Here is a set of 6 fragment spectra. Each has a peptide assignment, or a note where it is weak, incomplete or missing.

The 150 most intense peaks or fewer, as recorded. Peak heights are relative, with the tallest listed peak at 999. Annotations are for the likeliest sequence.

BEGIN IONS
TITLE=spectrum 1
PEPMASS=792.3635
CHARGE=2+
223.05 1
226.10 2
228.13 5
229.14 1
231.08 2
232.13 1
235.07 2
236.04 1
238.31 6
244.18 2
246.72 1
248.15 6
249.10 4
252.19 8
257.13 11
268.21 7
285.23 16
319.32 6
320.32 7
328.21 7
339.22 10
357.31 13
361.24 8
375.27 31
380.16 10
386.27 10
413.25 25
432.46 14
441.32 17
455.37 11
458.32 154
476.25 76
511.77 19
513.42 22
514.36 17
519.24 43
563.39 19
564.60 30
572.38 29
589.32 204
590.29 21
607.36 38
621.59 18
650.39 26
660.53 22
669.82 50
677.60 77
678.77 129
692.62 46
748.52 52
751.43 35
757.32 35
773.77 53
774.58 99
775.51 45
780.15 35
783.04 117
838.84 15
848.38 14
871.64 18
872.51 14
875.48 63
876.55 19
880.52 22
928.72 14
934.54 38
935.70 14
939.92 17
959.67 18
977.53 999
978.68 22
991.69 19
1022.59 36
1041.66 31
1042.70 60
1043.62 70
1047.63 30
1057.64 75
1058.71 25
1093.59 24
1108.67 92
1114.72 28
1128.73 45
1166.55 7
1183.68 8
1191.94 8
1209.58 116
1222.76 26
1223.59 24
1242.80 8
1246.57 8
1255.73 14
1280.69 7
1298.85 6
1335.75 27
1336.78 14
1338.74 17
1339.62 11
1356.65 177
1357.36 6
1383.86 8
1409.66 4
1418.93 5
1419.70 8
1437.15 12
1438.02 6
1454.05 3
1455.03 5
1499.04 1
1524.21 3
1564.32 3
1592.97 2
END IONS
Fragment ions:
y4	519.24
y5	650.39
y6	751.43
y7	880.52
y8	977.53
y9	1108.67
y10	1209.58
y11	1356.65
y11 2+	678.77
b3	375.27
b4	476.25
b5	607.36
b8	934.54
y11-H2O 2+	669.82
b4-H2O	458.32
b5-H2O	589.32
b9-H2O	1047.63
precursor-H2O 2+	783.04
b8 isotope	935.70
y8 isotope	978.68
Possible identities:
* [+57.0215]-AVFTMPETMSQER, 65%
* another sequence or form, 35%

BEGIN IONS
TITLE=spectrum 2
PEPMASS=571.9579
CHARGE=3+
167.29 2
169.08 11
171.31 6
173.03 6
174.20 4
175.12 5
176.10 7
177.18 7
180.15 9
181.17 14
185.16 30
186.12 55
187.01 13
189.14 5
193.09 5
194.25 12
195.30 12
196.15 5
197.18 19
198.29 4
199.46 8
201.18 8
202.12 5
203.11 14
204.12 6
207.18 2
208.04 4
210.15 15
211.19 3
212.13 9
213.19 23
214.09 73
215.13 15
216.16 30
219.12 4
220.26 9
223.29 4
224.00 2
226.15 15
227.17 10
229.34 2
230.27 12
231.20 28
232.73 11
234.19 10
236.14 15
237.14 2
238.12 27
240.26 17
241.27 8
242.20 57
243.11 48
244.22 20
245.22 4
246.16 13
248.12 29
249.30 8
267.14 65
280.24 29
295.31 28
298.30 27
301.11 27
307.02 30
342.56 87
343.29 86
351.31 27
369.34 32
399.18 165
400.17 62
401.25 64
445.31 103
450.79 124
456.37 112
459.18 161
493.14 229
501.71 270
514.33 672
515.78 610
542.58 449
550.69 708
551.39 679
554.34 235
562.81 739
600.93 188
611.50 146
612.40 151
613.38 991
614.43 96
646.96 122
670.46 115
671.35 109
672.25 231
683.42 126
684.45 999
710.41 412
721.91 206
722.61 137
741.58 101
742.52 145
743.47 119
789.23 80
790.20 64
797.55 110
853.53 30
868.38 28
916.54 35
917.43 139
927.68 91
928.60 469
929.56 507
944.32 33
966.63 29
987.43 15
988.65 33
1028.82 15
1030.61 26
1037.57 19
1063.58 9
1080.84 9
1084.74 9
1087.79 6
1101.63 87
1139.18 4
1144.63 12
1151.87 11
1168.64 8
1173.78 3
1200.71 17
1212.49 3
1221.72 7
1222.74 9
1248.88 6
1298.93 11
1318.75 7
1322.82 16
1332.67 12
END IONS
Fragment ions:
y1	185.16
y2	298.30
y4	514.33
y5	613.38
y6	684.45
y7	797.55
y12 2+	710.41
b6	789.23
b7	917.43
b7 2+	459.18
b8	1030.61
b8 2+	515.78
b9	1101.63
b9 2+	551.39
b10 2+	600.93
y2-H2O	280.24
b9-H2O 2+	542.58
a2	267.14
y7 2+ or y3	399.18
y5 isotope	614.43
Possible identities:
* M[+15.9949]FNEK[+8.0142]DQLAVDTLR[+10.0083], 99%

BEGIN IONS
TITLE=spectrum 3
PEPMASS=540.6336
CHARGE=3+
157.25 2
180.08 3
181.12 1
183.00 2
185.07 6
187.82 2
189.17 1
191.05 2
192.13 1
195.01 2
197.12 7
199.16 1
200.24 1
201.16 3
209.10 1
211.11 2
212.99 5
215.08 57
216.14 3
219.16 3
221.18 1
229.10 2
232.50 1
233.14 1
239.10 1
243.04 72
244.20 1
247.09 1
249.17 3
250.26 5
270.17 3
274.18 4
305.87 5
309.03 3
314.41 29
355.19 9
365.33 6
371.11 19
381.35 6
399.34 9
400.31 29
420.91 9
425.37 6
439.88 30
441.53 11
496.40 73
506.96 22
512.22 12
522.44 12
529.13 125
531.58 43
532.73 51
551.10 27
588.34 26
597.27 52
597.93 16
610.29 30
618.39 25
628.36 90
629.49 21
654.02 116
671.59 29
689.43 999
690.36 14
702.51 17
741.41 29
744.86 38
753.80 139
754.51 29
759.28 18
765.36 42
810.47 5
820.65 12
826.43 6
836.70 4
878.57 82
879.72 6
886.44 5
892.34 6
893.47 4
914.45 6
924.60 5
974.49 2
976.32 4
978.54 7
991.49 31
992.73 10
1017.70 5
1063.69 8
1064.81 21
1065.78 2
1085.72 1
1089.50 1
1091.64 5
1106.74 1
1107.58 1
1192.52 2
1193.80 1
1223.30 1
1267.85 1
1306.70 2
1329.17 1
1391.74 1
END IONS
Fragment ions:
y9	1064.81
y9 2+	532.73
y10 2+	597.27
y11 2+	654.02
y12 2+	689.43
y13 2+	753.80
b2	243.04
b3	314.41
y10-H2O 2+	588.34
y13-H2O 2+	744.86
a2	215.08
y9 isotope	1065.78
Possible identities:
* LEALEPFESAEIK[+8.0142]K[+8.0142], 90%

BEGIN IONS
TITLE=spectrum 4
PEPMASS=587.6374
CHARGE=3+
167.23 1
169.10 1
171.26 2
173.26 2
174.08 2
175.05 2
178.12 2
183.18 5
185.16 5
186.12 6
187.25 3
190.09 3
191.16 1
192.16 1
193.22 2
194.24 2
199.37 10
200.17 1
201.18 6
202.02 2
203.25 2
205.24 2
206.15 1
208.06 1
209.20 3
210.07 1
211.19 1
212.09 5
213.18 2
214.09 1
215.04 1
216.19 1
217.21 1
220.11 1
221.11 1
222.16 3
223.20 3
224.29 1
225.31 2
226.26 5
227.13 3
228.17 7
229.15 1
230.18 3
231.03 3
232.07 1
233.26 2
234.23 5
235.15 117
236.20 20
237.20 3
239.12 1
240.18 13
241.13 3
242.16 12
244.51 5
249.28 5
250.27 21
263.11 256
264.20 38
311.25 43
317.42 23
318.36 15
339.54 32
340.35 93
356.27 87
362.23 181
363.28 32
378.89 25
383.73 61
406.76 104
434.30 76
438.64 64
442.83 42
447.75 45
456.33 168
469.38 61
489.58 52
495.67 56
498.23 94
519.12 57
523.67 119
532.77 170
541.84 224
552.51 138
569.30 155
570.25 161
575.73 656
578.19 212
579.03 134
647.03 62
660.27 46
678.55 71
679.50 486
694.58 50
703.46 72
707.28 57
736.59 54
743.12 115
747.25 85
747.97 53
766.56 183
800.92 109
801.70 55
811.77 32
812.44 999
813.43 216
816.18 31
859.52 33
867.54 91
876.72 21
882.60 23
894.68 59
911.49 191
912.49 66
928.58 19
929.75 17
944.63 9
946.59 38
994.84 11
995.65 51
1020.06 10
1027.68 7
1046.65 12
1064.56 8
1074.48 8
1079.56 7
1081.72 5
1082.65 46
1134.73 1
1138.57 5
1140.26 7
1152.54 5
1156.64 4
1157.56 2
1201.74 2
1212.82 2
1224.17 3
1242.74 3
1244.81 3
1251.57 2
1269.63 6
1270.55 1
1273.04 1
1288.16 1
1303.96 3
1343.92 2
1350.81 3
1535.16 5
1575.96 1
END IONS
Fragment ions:
y3	356.27
y4	469.38
y4 2+	235.15
y6	679.50
y6 2+	340.35
y7	766.56
y7 2+	383.73
y8	894.68
y8 2+	447.75
b2	250.27
b8	867.54
b9	995.65
b9 2+	498.23
b10	1082.65
b10 2+	541.84
b13 2+	703.46
b14 2+	747.25
b10-H2O 2+	532.77
b13-H2O 2+	694.58
Possible identities:
* LK[+8.0142]SDDDGQQSPILSNK[+8.0142], 85%
* another sequence or form, 15%

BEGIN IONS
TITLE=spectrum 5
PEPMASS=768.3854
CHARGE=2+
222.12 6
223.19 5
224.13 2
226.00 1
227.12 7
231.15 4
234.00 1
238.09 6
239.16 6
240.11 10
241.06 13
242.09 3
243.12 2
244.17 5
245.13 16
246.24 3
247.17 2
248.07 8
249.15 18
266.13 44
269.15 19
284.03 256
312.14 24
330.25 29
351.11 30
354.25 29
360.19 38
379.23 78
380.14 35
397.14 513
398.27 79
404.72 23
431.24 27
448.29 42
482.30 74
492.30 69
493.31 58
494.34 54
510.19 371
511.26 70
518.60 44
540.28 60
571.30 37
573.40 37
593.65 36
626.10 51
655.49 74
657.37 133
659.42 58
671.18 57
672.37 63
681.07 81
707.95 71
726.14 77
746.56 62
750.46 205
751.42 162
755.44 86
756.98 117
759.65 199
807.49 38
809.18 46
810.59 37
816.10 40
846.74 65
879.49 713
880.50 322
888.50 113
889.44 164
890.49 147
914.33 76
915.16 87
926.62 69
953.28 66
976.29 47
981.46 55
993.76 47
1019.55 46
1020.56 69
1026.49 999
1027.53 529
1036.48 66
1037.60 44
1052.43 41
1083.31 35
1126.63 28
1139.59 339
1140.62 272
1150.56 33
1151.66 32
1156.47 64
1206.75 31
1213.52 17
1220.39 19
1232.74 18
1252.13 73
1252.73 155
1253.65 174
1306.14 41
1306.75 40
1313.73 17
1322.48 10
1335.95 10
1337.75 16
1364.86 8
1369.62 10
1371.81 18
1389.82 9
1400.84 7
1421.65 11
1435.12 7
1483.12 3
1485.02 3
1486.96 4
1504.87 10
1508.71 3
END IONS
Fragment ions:
y4	540.28
y7	879.49
y8	1026.49
y9	1139.59
y10	1252.73
b2	284.03
b3	397.14
b4	510.19
b5	657.37
b2-H2O	266.13
b3-H2O	379.23
b4-H2O	492.30
a4	482.30
precursor-H2O 2+	759.65
b3 isotope	398.27
b4 isotope	511.26
y7 isotope	880.50
y8 isotope	1027.53
y9 isotope	1140.62
Possible identities:
* [+26.0157]-EQLIFPEIDYDK, 35%
* another sequence or form, 65%

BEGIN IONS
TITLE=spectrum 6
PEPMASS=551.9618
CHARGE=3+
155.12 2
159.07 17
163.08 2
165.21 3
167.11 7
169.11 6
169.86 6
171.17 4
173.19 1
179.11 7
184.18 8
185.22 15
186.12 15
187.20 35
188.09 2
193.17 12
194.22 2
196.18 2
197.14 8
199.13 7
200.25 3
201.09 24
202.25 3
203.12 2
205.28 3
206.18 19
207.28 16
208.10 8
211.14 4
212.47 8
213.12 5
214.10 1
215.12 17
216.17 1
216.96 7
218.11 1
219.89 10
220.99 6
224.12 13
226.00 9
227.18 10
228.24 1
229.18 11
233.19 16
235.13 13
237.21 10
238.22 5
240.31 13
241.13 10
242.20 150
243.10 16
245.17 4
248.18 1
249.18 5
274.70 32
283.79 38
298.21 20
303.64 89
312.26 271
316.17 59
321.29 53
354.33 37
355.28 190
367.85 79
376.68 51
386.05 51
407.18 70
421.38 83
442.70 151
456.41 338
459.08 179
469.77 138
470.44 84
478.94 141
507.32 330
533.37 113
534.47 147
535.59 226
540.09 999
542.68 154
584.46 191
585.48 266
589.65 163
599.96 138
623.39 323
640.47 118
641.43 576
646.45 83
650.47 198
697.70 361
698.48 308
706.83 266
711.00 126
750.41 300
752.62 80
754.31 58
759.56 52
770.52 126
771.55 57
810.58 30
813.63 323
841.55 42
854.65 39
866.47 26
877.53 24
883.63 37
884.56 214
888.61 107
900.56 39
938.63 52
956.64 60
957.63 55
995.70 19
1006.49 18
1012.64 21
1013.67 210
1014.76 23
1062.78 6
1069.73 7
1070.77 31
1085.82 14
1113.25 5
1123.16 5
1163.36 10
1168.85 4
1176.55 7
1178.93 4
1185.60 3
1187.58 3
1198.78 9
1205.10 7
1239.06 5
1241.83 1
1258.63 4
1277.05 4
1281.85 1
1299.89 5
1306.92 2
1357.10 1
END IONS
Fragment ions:
y2	242.20
y3	355.28
y4	456.41
y5	584.46
y6	641.43
y6 2+	321.29
y7	770.52
y7 2+	386.05
y8	841.55
y8 2+	421.38
y9	956.64
y9 2+	478.94
y10 2+	535.59
y13 2+	759.56
b6	813.63
b7	884.56
b7 2+	442.70
b8	1013.67
b8 2+	507.32
b9	1070.77
b10 2+	599.96
b11 2+	650.47
b12 2+	706.83
y6-H2O	623.39
y9-H2O	938.63
b7-H2O	866.47
y7 isotope	771.55
b8 isotope	1014.76
Possible identities:
* K[+8.0142]WYVIDAEGQTLGR[+10.0083], 99%

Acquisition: The analysed material came from Staphylococcus aureus subsp. aureus str. Newman. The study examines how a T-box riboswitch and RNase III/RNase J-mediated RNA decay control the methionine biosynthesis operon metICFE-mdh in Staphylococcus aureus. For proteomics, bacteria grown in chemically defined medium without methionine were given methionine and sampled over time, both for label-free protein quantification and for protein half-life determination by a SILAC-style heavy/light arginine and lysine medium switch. Cleaved with trypsin. The fragment scans are low resolution (about ±0.5 m/z).